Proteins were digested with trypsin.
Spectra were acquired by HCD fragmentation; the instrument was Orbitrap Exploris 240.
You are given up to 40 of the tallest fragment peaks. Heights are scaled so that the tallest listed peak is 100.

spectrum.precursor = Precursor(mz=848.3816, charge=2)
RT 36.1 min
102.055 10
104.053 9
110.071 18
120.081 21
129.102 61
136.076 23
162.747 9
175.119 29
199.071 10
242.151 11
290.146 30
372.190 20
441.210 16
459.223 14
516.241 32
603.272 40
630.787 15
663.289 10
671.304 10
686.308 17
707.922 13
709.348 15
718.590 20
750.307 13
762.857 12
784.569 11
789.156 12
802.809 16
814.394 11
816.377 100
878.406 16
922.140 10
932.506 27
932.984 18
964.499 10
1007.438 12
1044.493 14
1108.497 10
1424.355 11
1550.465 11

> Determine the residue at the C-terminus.
It is arginine (R).

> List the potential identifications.
(-17.03)-QFLSETEKM(+15.99)SPEDR
Match probability: 99%
Next best: n/a

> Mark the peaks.
102.055 = E immonium | 104.053 = M immonium | 120.081 = F immonium | 175.119 = y1 | 290.146 = y2 | 372.190 = b3 | 441.210 = b4-H2O | 459.223 = b4 | 516.241 = y4 | 603.272 = y5 | 671.304 = b6-H2O | 686.308 = y6-CH4SO | 750.307 = y6 | 816.377 = precursor-CH4SO++ | 878.406 = y7 | 1007.438 = y8 | 1044.493 = y9-CH4SO | 1108.497 = y9

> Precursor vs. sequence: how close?
The m/z calculates to 848.3802, so the error is +1.7 ppm.

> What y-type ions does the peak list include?
y1, y2, y4, y5, y6, y7, y8 and y9.

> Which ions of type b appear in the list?
b3 and b4.